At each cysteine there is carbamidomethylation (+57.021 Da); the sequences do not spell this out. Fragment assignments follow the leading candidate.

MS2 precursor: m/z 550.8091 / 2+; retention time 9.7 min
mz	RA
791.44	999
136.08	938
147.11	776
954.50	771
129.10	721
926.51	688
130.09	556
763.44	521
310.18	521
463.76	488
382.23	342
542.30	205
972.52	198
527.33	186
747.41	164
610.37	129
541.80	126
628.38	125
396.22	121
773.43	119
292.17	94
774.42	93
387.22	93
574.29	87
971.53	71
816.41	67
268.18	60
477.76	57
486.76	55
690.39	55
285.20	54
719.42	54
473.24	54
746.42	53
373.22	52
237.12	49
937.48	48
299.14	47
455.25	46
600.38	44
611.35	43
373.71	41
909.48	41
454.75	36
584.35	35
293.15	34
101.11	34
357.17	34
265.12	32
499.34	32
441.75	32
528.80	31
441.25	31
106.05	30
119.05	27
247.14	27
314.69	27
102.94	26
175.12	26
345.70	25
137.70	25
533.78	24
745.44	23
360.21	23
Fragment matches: 791.44 [b6], 136.08 [Y immonium], 147.11 [y1], 954.50 [b7], 129.10 [y1-H2O], 926.51 [a7], 130.09 [y1-NH3], 763.44 [a6], 310.18 [y2], 542.30 [parent-NH3(2+)], 972.52 [y7], 527.33 [b4], 610.37 [b5-H2O], 541.80 [parent-H2O(2+)], 628.38 [b5], 396.22 [b6(2+)], 773.43 [b6-H2O], 292.17 [y2-H2O], 774.42 [b6-NH3], 387.22 [b6-H2O(2+)], 574.29 [y4], 816.41 [y6], 268.18 [b2-NH3], 477.76 [b7(2+)], 486.76 [y7(2+)], 285.20 [b2], 473.24 [y3], 237.12 [int(TY-CO)], 937.48 [b7-NH3], 600.38 [a5], 611.35 [b5-NH3], 293.15 [y2-NH3], 101.11 [a1], 265.12 [int(TY)], 499.34 [a4], 314.69 [b5(2+)]
Sequence: KRLETYYK - secure
Elemental formula: C51H81N13O14 | Calculated mass: 1099.6026 Da | Precursor error: +1.0 ppm | Bonds covered: 6 of 7 | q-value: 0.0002 | Protein: Adenylate kinase isoenzyme 1 (AK1, P00568) | Measured neutral mass: 1099.604 Da | Residues the ladder does not order: L3-E4

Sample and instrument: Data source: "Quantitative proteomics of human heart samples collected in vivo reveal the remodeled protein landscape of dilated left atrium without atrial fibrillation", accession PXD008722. The sample under study is from Homo sapiens. Sample details: material: right atrium biopsy; clinical group: mitral valve regurgitation; fraction: 7. Protease: trypsin. Instrument and fragmentation method: Q Exactive, HCD.